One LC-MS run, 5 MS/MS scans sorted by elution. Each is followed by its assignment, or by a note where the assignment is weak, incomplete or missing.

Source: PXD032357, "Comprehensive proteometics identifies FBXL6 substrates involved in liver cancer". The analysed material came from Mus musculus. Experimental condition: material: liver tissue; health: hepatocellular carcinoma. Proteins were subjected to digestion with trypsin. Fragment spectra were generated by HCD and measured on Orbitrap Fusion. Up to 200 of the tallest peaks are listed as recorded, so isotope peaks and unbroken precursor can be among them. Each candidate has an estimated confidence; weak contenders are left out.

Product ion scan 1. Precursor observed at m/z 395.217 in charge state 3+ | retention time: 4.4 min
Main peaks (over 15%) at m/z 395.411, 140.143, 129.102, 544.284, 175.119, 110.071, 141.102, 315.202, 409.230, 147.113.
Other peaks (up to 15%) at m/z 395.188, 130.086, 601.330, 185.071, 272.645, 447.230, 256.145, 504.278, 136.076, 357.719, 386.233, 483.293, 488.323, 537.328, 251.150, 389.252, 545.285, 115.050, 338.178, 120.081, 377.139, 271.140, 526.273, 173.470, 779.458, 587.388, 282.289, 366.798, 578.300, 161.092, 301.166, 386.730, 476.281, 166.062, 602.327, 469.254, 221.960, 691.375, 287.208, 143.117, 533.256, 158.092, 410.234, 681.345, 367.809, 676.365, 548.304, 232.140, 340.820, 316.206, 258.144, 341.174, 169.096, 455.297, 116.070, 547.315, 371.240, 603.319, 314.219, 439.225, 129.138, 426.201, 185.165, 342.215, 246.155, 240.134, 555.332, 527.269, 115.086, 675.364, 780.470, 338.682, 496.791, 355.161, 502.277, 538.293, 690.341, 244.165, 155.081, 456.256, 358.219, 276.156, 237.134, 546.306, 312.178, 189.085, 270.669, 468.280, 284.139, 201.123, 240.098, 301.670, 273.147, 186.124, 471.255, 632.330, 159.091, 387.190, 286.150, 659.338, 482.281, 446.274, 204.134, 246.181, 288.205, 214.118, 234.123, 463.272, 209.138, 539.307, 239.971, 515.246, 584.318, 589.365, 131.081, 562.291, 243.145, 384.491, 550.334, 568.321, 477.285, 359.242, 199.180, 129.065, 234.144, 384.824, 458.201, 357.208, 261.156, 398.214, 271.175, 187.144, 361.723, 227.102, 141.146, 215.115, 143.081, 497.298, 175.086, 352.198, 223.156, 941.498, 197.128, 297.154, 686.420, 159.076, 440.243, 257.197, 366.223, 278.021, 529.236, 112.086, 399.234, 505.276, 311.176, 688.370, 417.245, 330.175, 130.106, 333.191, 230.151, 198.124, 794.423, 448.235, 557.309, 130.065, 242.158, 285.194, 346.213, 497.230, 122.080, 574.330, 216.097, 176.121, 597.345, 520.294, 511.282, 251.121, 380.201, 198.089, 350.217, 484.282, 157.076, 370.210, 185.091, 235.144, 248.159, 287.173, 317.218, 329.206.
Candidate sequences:
#1 K(gg)FLHPGSQR (moderate)
Fragment annotation:
y1	175.119
y4	447.230
y5	544.284
y5^2	272.645
y6	681.345
y6^2	341.174
y8	941.498
y8^2	471.255
b6	794.423
y1-NH3	158.092
y2-NH3	286.150
y4-H2O^2	215.115
y5-H2O	526.273
b3-H2O^2	243.145
immonium H	110.071
immonium R-NH3	112.086
immonium F	120.081
y1 iso1	176.121
y5^2 iso1	273.147
y4 iso1	448.235
y5 iso1	545.285

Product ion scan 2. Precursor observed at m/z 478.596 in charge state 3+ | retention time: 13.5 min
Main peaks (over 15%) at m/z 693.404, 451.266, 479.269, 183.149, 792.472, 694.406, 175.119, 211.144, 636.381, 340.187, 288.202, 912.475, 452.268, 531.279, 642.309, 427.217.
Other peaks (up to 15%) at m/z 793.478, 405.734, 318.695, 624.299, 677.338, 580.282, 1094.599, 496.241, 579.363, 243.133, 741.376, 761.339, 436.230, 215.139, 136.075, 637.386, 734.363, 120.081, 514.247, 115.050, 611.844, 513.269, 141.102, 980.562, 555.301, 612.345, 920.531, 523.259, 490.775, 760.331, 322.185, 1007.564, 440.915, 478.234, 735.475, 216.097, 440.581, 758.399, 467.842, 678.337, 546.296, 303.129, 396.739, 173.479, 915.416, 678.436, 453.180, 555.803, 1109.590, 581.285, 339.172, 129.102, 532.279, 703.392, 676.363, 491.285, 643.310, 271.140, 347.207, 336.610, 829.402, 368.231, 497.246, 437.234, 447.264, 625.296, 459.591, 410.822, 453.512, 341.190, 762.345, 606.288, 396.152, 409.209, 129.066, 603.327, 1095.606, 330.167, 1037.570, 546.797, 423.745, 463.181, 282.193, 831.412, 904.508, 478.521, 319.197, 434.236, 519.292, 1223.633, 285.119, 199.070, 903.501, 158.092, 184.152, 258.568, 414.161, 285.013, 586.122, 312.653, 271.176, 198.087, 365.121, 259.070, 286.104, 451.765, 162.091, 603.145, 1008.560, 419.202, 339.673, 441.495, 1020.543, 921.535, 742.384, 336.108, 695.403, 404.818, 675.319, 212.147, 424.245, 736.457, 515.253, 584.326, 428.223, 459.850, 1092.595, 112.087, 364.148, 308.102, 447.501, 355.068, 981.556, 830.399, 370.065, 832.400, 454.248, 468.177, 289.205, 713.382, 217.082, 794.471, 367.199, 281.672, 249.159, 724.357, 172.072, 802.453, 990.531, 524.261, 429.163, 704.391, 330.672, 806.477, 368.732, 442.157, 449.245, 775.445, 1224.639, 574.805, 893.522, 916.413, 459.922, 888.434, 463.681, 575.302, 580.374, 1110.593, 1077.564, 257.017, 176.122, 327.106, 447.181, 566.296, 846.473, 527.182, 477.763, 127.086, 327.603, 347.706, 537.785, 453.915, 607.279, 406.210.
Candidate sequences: none found

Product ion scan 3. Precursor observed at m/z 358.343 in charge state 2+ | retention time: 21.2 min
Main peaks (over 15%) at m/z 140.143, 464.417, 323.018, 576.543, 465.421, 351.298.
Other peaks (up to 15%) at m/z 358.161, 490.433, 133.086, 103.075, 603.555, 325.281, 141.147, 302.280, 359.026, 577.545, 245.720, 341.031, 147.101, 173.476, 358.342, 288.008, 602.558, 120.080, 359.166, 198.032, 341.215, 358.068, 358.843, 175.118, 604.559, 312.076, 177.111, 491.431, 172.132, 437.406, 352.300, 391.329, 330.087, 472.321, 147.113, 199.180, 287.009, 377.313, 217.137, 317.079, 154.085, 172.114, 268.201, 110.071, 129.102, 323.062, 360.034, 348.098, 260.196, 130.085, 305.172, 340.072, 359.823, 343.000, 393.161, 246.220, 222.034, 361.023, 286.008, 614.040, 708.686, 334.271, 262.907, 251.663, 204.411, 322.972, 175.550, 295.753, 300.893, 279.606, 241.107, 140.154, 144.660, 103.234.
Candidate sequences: unknown

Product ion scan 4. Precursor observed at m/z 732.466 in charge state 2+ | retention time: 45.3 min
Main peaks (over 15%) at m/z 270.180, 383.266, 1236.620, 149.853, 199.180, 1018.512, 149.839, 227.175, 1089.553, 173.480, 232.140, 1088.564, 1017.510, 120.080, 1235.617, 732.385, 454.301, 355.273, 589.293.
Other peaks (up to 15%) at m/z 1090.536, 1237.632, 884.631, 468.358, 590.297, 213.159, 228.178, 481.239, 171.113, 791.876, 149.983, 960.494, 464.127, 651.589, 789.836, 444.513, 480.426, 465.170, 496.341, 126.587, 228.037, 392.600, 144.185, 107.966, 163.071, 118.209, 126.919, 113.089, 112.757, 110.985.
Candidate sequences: no peptide assigned

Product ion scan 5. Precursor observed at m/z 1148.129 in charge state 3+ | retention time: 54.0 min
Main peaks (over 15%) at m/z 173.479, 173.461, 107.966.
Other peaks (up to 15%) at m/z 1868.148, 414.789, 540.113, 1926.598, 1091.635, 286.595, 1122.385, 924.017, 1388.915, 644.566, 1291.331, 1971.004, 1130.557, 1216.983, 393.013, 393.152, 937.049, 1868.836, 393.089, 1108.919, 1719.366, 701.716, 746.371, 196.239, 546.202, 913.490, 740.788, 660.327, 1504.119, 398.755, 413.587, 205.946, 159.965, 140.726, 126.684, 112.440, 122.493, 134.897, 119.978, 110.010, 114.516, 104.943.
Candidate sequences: unassigned